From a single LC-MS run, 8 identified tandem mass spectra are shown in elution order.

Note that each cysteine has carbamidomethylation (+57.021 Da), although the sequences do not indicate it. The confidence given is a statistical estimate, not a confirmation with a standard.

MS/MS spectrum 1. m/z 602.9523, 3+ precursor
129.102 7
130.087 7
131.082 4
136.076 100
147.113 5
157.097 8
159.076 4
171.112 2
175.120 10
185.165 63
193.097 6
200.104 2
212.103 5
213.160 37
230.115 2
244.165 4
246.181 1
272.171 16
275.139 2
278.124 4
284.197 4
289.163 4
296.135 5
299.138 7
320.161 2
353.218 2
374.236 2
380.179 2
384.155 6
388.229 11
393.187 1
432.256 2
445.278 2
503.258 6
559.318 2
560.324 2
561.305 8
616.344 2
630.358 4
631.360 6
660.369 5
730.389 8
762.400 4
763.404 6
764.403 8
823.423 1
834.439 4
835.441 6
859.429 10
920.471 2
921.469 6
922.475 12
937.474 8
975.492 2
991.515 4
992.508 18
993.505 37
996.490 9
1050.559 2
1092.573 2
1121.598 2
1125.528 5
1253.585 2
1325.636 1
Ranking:
#1 VGYYAQEHENLDVNR (99%)
Modifications: none | Elemental formula: C78H115N23O27 | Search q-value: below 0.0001
Marked peaks: 129.10 a2, 136.08 Y immonium, 157.10 b2, 175.12 y1, 289.16 y2, 320.16 b3, 384.16 int. GYY, 388.23 y3, 503.26 y4, 616.34 y5, 730.39 y6, 859.43 y7, 996.49 y8, 1125.53 y9, 1253.59 y10
Probable co-eluting peptide: SAHPSAHALNYVEAVSR, 3+, precursor 603.64. Ions: 159.08 b2, 296.14 b3, 393.19 b4, 432.26 y4, 660.37 y6, 937.47 y8, 1050.56 y9, 1121.60 y10

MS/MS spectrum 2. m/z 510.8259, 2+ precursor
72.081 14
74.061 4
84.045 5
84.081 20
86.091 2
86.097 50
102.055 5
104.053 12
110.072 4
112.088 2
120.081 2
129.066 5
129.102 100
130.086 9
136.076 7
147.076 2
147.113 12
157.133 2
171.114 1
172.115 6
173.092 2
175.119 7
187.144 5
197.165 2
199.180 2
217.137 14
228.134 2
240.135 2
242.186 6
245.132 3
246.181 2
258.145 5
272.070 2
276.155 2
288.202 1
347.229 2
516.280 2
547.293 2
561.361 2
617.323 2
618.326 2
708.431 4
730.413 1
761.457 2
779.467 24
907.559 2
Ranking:
#1 IKAFTLTVK (99%)
Modifications: none | Elemental formula: C49H85N11O12 | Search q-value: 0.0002
Marked peaks: 72.08 V immonium, 74.06 T immonium, 84.08 K-NH3 immonium, 86.10 L/I immonium, 120.08 F immonium, 129.10 y1-H2O, 130.09 y1-NH3, 147.11 y1, 242.19 b2, 246.18 y2, 347.23 y3, 561.36 y5, 708.43 y6, 761.46 y7-H2O, 779.47 y7, 907.56 y8

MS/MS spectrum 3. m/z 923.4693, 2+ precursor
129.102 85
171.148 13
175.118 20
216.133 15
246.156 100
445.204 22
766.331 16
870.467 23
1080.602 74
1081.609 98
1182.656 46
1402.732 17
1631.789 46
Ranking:
#1 SKGGDGYTPIGPELIDAR (90%)
Modifications: none | Elemental formula: C80H128N22O28 | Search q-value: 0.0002
Marked peaks: 175.12 y1, 216.13 b2, 246.16 y2, 445.20 b5, 766.33 b8, 870.47 y8, 1080.60 y10, 1081.61 y10 M+1

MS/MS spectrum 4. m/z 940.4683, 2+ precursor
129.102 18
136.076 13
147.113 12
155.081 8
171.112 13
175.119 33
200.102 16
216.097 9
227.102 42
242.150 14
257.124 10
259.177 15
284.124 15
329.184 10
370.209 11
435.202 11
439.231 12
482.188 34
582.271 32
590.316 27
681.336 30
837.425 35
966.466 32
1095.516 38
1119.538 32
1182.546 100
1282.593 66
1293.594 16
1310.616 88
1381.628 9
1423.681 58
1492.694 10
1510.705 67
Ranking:
#1 LGAQSLQSEEGVVFMER (99%)
Modifications: none | Elemental formula: C80H130N22O28S | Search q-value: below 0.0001
Marked peaks: 171.11 b2, 175.12 y1, 200.10 int. AQ, 216.10 int. QS, 242.15 b3, 257.12 int. GAQ, 329.18 int. QSL, 370.21 b4, 435.20 y3, 439.23 b5-H2O, 582.27 y4, 681.34 y5, 837.43 y7, 966.47 y8, 1095.52 y9, 1182.55 y10, 1293.59 y11-NH3, 1310.62 y11, 1423.68 y12, 1492.69 y13-H2O, 1510.71 y13

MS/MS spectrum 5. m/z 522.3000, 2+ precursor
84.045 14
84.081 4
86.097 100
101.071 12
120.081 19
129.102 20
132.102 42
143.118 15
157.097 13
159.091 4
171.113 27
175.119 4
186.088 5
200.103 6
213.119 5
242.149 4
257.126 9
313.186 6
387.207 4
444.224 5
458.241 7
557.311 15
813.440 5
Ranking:
#1 VAAAMLAQGVI (99%)
Modifications: none | Elemental formula: C46H82N12O13S | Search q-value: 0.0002
Marked peaks: 84.05 Q-NH3 immonium, 86.10 L/I immonium, 101.07 Q immonium, 129.10 int. GV-CO, 132.10 y1, 143.12 a2, 157.10 int. GV, 171.11 b2, 186.09 int. QG, 200.10 int. AQ, 242.15 b3, 257.13 int. AQG, 313.19 b4, 387.21 int. AAML, 444.22 b5, 557.31 b6, 813.44 b9

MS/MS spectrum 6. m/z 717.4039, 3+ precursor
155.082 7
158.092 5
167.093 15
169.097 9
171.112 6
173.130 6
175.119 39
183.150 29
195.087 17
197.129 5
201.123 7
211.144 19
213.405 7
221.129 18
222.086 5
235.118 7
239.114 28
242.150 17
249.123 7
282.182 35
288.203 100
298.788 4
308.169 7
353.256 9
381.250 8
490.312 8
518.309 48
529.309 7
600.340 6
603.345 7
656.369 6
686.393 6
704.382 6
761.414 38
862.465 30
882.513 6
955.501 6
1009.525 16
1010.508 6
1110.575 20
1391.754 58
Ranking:
#1 GAIPLAVHPAITFTGTSIDLR (99%)
Modifications: none | Elemental formula: C98H160N26O28 | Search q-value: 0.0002
Marked peaks: 158.09 y1-NH3, 169.10 int. PA, 171.11 int. AV, 173.13 int. SI-CO, 175.12 y1, 183.15 int. IP-CO, 201.12 int. SI, 211.14 int. IP, 221.13 int. TF-CO, 235.12 int. HP, 242.15 b3, 249.12 int. TF, 282.18 int. AIP, 288.20 y2, 308.17 int. AVH, 381.25 int. PLAV, 518.31 int. PLAVH, 603.35 y5, 761.41 y7, 862.47 y8, 1009.53 y9, 1110.58 y10, 1391.75 y13

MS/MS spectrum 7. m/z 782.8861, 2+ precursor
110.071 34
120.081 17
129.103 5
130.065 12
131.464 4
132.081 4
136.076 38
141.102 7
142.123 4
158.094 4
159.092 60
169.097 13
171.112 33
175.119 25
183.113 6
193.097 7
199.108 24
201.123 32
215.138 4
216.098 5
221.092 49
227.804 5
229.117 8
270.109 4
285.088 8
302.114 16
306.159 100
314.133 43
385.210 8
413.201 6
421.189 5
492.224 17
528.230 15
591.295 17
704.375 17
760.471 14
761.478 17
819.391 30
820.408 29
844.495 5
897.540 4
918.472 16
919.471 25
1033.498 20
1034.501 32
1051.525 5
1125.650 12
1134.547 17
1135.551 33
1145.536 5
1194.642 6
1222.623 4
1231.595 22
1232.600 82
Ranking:
#1 YGLPTDVDIVADMR (85%)
#2 YGLPTDVDLVADMR (10%)
I/L variants: identical fragment masses.
Modifications: none | Elemental formula: C68H109N17O23S | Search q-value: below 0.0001
Marked peaks for the first candidate: 136.08 Y immonium, 158.09 y1-NH3, 175.12 y1, 193.10 a2, 221.09 b2, 306.16 y2, 314.13 int. PTD, 413.20 int. PTDV, 421.19 y3, 492.22 y4, 528.23 int. PTDVD, 591.30 y5, 704.38 y6, 918.47 y8, 1033.50 y9, 1134.55 y10, 1231.60 y11

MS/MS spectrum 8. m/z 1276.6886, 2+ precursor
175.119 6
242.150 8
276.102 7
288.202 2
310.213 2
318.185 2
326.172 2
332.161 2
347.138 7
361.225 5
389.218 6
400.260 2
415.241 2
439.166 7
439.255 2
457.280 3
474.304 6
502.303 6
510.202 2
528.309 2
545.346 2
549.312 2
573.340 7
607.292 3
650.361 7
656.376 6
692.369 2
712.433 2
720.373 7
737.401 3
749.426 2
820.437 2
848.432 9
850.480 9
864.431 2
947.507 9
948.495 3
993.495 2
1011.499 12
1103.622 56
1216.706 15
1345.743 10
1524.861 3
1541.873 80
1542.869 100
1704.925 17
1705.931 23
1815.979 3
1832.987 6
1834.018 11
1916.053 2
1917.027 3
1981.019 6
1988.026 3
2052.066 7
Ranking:
#1 AGLFLAM[Oxidation]QYPVEIPGVTVTNFLR (99%)
Modifications: oxidation on M7 | Elemental formula: C119H186N28O32S | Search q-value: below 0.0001
Marked peaks: 175.12 y1, 242.15 b3, 276.10 int. M[Oxidation]Q, 288.20 y2, 326.17 int. PVE, 332.16 int. LAM[Oxidation], 347.14 int. AM[Oxidation]Q, 361.23 a4, 389.22 b4, 439.17 int. M[Oxidation]QY, 439.26 int. PVEI, 474.30 a5, 502.30 b5, 510.20 int. AM[Oxidation]QY, 545.35 a6, 549.31 y4, 573.34 b6, 650.36 y5, 656.38 b7-CH4SO, 720.37 b7, 749.43 y6, 820.44 a8, 848.43 b8, 850.48 y7, 993.50 b9-H2O, 1011.50 b9, 1103.62 y10, 1216.71 y11, 1345.74 y12, 1541.87 y14, 1542.87 y14 M+1, 1704.93 y15, 1705.93 y15 M+1, 1815.98 y16-NH3, 1832.99 y16

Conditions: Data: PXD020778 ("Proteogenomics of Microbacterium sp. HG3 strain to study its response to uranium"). Species: Microbacterium sp. The sample: strain: HG3. Digestion of the proteins employed trypsin. Instrument: Q Exactive HF.